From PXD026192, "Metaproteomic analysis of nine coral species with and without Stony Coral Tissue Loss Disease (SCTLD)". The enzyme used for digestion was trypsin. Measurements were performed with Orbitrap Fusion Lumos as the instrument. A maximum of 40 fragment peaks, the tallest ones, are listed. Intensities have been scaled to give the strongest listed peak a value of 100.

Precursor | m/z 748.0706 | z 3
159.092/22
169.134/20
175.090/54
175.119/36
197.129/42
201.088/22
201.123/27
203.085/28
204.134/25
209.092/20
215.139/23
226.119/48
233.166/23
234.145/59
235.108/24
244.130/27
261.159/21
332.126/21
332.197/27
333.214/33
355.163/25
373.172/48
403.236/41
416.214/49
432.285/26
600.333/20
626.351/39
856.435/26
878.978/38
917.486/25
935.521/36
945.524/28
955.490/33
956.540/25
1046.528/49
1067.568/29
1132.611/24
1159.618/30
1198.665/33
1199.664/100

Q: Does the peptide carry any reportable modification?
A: No, none to report.

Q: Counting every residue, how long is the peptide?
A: The peptide is 20 residues long.

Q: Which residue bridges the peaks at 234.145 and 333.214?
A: Taking the difference yields 99.069, in agreement with valine (V), residue mass 99.068.

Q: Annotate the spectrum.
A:
234.145 y2
333.214 y3
432.285 y4
917.486 y8
1046.528 y9
1159.618 y10
878.978 y16^2
935.521 y17^2
244.130 b2
373.172 b3
955.490 b9
856.435 b15^2
226.119 b2-H2O
355.163 b3-H2O

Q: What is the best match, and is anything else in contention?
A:
1) DKEIGNLANKLEEEQVVVSK	99%

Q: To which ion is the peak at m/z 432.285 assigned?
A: m/z 432.285, ion y4, the last 4 residues (VVSK), charge 1+.

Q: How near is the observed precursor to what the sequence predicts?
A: Computed m/z 748.0690, giving +2.1 ppm error.

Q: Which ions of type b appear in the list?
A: b2, b3, b9 and b15.